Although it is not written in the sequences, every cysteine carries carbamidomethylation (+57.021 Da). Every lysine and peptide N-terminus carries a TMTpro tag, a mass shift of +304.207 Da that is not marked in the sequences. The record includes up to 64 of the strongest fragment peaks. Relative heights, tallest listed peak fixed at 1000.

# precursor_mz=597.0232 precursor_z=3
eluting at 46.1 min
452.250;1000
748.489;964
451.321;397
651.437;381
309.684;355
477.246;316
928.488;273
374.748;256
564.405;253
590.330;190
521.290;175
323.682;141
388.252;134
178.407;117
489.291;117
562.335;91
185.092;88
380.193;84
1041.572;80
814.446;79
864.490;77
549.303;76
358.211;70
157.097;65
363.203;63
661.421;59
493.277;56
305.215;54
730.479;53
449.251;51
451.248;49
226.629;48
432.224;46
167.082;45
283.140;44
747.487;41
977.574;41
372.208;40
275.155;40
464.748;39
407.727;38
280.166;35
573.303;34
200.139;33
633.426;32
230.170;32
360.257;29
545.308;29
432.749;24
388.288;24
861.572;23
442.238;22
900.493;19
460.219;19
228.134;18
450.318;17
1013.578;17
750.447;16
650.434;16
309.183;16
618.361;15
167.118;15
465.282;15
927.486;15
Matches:
1. M(+15.99)PPPANLPSLK [99%]
PTMs: oxidation on M1
Monoisotopic mass: 1788.0465 Da
Matched intensity: 72%
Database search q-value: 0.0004
Peaks accounted for:
452.250;1000 [b1]
748.489;964 [y4]
451.321;397 [y1]
651.437;381 [y3]
309.684;355 [?]
477.246;316 [int. PPPAN]
928.488;273 [b6]
374.748;256 [y4++]
564.405;253 [y2]
590.330;190 [int. PPPANL]
521.290;175 [?]
323.682;141 [?]
388.252;134 [?]
178.407;117 [?]
489.291;117 [?]
562.335;91 [?]
185.092;88 [int. PS]
380.193;84 [int. PPAN]
1041.572;80 [b7]
814.446;79 [b5]
864.490;77 [b6-CH4SO]
549.303;76 [b2]
358.211;70 [?]
157.097;65 [int. PS-CO]
363.203;63 [int. PPPA]
661.421;59 [?]
493.277;56 [int. PPANL]
305.215;54 [intact tag]
730.479;53 [y4-H2O]
449.251;51 [?]
451.248;49 [?]
226.629;48 [?]
432.224;46 [?]
167.082;45 [int. PS-H2O]
283.140;44 [int. PAN]
747.487;41 [?]
977.574;41 [b7-CH4SO]
372.208;40 [?]
275.155;40 [?]
464.748;39 [?]
407.727;38 [?]
280.166;35 [?]
573.303;34 [?]
200.139;33 [int. NL-CO]
633.426;32 [y3-H2O]
230.170;32 [?]
360.257;29 [?]
545.308;29 [?]
432.749;24 [?]
388.288;24 [?]
861.572;23 [y5]
442.238;22 [?]
900.493;19 [a6]
460.219;19 [?]
228.134;18 [int. NL]
450.318;17 [?]
1013.578;17 [a7]
750.447;16 [b5-CH4SO]
650.434;16 [?]
309.183;16 [?]
618.361;15 [a3]
167.118;15 [?]
465.282;15 [?]
927.486;15 [?]

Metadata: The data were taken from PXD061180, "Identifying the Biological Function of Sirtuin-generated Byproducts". Sample from Homo sapiens. Sample details: strain: HCT116; material: cell lysate; extract: soluble fraction after 48-58 °C heat gradient; multiplexed treatments: water control, O-acetyl-ADP-ribose, ADP-ribose, nicotinamide, NAD, AMP (1 mM each). Peptides were produced with trypsin as the protease. The instrument was Orbitrap Fusion Lumos, and the fragmentation method was HCD.